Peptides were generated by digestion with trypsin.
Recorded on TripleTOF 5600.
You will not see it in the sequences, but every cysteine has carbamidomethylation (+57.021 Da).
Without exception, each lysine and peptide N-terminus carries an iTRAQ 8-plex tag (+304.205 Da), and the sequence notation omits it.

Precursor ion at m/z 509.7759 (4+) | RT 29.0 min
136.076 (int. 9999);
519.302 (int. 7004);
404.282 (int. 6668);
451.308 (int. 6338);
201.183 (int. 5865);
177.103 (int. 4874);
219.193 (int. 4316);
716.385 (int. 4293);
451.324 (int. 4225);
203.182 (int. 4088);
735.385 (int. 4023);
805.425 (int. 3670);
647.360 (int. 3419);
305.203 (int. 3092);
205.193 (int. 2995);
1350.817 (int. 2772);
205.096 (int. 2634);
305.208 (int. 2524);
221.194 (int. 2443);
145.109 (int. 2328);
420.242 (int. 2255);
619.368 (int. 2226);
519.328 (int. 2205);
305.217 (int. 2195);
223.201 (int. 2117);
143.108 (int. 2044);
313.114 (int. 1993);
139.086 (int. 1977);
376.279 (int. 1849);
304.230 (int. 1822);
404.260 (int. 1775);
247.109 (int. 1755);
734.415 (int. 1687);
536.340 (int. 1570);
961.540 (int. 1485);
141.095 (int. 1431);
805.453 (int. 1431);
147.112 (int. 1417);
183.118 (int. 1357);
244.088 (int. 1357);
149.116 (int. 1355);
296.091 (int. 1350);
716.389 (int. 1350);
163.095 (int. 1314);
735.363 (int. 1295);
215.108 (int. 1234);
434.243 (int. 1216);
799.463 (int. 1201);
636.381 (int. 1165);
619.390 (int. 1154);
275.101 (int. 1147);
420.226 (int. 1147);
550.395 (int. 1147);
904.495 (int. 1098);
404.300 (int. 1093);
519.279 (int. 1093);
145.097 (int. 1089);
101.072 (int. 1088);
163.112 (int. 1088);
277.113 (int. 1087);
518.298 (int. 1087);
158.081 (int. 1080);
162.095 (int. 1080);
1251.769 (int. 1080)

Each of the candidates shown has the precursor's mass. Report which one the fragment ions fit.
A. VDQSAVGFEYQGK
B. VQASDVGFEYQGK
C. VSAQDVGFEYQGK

Option A: VDQSAVGFEYQGK. Matched b and y ions per candidate: 8 for A, 6 for B and 6 for C.

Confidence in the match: very high
Annotated peaks: 101.072 -> immonium Q; 136.076 -> immonium Y; 376.279 -> a1; 404.282 -> b1; 451.324 -> y1; 519.302 -> b2; 619.368 -> a3; 647.360 -> b3; 716.389 -> b4-H2O; 799.463 -> y4; 805.425 -> b5; 904.495 -> b6; 961.540 -> b7